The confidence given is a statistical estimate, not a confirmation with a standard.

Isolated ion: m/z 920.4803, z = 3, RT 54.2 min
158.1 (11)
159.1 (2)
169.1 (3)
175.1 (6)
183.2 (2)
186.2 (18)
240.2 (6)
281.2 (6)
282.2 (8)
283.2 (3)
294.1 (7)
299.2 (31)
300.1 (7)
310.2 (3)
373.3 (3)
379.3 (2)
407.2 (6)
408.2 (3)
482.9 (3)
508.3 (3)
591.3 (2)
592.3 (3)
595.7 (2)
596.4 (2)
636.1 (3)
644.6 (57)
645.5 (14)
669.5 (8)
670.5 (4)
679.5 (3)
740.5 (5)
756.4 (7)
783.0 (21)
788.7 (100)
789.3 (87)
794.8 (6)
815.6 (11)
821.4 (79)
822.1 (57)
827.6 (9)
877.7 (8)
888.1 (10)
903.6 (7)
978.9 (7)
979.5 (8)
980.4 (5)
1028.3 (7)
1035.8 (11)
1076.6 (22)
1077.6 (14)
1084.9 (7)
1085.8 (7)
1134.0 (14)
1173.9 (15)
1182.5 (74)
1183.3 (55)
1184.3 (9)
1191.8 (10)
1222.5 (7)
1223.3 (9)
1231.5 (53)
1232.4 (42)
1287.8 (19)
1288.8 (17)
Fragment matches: 175.1 y1 | 373.3 y3 | 669.5 y6 | 740.5 y7 | 827.6 y8 | 482.9 y9++ | 877.7 y16++ | 1028.3 y19++ | 1231.5 y23++ | 821.4 y23+++ | 186.2 b2 | 299.2 b3 | 592.3 b6 | 1076.6 y10-NH3 | 1035.8 y20-H3PO4++ | 169.1 b2-NH3 | 281.2 b3-H2O | 282.2 b3-NH3 | 158.1 a2 or y1-NH3 | 644.6 b13-H2O++ or y12++ | 783.0 y14-H2O++ or y22-H2O+++ | 1134.0 y22-H3PO4++ or y21++ | 1173.9 y22-H2O++ or y11-NH3 | 1182.5 y22++ or y23-H3PO4++ | 1287.8 y12 or y24++ | 888.1 prec-H3PO4+++ | 670.5 y6 isotope | 1077.6 y10-NH3 isotope
Proposed sequence: NALPPVLTTVNGQS[+79.9663]PPEHSAPAKVVR (probable, 90%)
PTMs: phosphorylation on S14; Calculated monoisotopic mass: 2758.4167 Da; Precursor error: +0.8 ppm; Matched intensity: 50%; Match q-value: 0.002; Order taken from the database: N1-A2, P4-V6, T8-V10, N11-E17, P21-K23

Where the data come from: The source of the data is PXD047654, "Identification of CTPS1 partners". Taxonomy: Homo sapiens. Sample details: strain: HEK293T; material: cells; extract: GFP-Trap immunoprecipitate, on-bead tryptic digest. Digestion: trypsin. Instrument used: Orbitrap Fusion. Fragmentation used: HCD. Fragment tolerance: 0.5 m/z.